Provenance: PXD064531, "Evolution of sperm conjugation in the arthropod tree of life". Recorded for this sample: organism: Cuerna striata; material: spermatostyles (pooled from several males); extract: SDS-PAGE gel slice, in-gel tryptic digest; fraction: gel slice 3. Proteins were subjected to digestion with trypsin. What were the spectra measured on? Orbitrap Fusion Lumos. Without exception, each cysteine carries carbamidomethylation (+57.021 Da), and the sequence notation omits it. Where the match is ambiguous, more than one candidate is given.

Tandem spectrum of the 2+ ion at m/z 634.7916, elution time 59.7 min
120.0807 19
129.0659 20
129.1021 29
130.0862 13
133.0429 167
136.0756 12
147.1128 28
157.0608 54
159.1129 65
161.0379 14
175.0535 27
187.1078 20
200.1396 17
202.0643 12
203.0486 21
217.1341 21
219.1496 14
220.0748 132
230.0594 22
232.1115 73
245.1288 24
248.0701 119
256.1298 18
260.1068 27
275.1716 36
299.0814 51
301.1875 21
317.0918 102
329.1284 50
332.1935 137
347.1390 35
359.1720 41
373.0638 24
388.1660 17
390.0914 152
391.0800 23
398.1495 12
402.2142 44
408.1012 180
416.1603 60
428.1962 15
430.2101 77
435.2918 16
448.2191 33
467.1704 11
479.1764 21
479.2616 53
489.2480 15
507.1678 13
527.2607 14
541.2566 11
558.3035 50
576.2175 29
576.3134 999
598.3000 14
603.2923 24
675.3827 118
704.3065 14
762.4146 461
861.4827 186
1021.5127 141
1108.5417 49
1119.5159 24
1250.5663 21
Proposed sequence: CSCVSVPFGGAK
How sure: 0.99
Lower-ranked matches: none
Formula: C53H85N15O17S2
Monoisotopic mass: 1267.5689 Da
Explained intensity: 81%
Cleavages seen: 10 of 11
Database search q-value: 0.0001
What each peak is: 120.0807 = imm. F; 129.0659 = internal-GA; 129.1021 = y1-H2O+; 130.0862 = y1-NH3+; 133.0429 = a1+; 147.1128 = y1+; 159.1129 = internal-VS-CO; 187.1078 = internal-VS; 200.1396 = y2-H2O+; 217.1341 = internal-PF-CO; 220.0748 = a2+; 230.0594 = b2-H2O+; 232.1115 = internal-CV-CO; 245.1288 = internal-PF; 248.0701 = b2+; 260.1068 = internal-CV; 275.1716 = y3+; 329.1284 = internal-SCV-H2O; 332.1935 = y4+; 347.1390 = internal-SCV; 359.1720 = internal-PFGG; 390.0914 = b3-H2O+; 408.1012 = b3+; 430.2101 = internal-PFGGA; 479.1764 = a4+; 479.2616 = y5+; 507.1678 = b4+; 576.3134 = y6+; 675.3827 = y7+; 762.4146 = y8+; 861.4827 = y9+; 1021.5127 = y10+; 1108.5417 = y11+